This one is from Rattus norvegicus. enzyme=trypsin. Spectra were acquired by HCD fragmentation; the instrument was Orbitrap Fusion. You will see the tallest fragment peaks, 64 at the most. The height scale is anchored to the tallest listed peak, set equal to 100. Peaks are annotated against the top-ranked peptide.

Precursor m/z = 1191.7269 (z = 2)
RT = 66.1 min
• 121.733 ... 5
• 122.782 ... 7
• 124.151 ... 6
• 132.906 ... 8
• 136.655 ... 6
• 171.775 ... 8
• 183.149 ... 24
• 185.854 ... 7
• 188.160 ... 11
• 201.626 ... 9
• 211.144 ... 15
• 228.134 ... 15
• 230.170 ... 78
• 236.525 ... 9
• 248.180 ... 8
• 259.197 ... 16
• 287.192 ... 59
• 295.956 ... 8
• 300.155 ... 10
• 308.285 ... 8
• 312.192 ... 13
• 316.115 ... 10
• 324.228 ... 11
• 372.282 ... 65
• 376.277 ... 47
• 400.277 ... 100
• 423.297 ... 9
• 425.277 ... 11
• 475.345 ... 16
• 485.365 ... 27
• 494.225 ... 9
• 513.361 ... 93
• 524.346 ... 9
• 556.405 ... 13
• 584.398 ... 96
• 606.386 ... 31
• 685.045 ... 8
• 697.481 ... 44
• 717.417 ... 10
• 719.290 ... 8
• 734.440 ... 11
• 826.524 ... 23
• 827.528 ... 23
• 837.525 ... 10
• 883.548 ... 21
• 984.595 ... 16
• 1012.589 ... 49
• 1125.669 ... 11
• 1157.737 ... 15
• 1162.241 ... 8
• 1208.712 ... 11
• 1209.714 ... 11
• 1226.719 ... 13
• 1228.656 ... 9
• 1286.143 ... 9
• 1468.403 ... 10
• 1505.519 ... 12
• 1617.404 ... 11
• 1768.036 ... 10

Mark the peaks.
y1 = 376.277, y2 = 475.345, y3 = 606.386, y4 = 734.440, b1 = 287.192, b2 = 400.277, b3 = 513.361, b4 = 584.398, b5 = 697.481, b6 = 826.524, b7 = 883.548, b8 = 1012.589, b9 = 1125.669, b10 = 1226.719, y4-17 = 717.417, b10-18 = 1208.712, a1 = 259.197, a2 = 372.282, a3 = 485.365, a4 = 556.405, a8 = 984.595, PI-28 internal = 183.149, PI internal = 211.144, VQ internal = 228.134, LEG internal = 300.155, LTP internal = 312.192, EGE internal = 316.115, PIL internal = 324.228, PILV internal = 423.297, LTPI internal = 425.277, whole tag = 230.170, b6 13C = 827.528, b10-18 13C = 1209.714

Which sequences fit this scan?
[+229.1629]-GLLALEGELTPILVQMVK[+229.1629]
Certainty: 99%
Other candidates: none found

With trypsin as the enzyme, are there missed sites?
Missed cleavages: none.

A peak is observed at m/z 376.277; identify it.
Assignment for m/z 376.277: y1, i.e. the last residue (K), charge 1+.

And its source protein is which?
Inositol hexakisphosphate and diphosphoinositol-pentakisphosphate kinase 1 (Ppip5k1, P0C644), residues 594 to 611; number of other genes with the same peptide: 2.

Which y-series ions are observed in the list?
y1, y2, y3 and y4.